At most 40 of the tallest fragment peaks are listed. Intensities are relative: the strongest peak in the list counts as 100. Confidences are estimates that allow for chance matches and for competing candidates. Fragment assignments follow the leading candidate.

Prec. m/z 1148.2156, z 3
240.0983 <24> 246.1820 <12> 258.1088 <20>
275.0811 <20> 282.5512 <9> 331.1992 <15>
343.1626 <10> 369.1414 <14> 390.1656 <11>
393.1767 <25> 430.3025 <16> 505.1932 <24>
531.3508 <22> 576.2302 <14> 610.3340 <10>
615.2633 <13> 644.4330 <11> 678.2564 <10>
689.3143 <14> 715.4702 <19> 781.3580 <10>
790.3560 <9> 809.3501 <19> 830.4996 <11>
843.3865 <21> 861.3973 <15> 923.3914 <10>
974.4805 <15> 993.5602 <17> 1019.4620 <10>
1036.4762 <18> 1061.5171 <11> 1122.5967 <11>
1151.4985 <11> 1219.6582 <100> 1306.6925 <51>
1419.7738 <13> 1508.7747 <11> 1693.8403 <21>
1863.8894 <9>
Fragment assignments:
| m/z | ion |
|---|---|
| 246.1820 | y2+ |
| 430.3025 | y4+ |
| 531.3508 | y5+ |
| 644.4330 | y6+ |
| 715.4702 | y7+ |
| 830.4996 | y8+ |
| 993.5602 | y9+ |
| 1122.5967 | y10+ |
| 1219.6582 | y11+ |
| 610.3340 | y11++ |
| 1306.6925 | y12+ |
| 1419.7738 | y13+ |
| 1693.8403 | y15+ |
| 393.1767 | b3+ |
| 809.3501 | b7+ |
| 923.3914 | b8+ |
| 1036.4762 | b9+ |
| 1151.4985 | b10+ |
| 678.2564 | b6-H2O+ |
| 781.3580 | a7+ |
| 240.0983 | EQ-H2O internal |
| 258.1088 | EQ internal |
| 275.0811 | NC[+57.0215] internal |
| 343.1626 | NID internal |
| 390.1656 | PEY internal |
| 505.1932 | PEYD internal |
| 576.2302 | PEYDA internal |
| 689.3143 | PEYDAL internal |
Candidate: TQYMDGINIDIEQEVNC[+57.0215]LSPEYDALTALVK
Est. probability: 90%
Elemental formula: C149H236N36O53S2; Monoisotopic mass: 3441.6320 Da; Backbone bonds with an ion: 17 of 29; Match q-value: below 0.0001; Protein's organism: Homo sapiens; Measured neutral mass: 3441.625 Da

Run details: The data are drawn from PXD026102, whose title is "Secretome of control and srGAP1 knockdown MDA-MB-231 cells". The sample was taken from Homo sapiens. Conditions of this sample: strain: MDA-MB-231; material: conditioned medium (secretome); health: breast cancer; time: 48 h conditioning. Enzymatic digestion was performed using trypsin. Recorded on Q Exactive HF.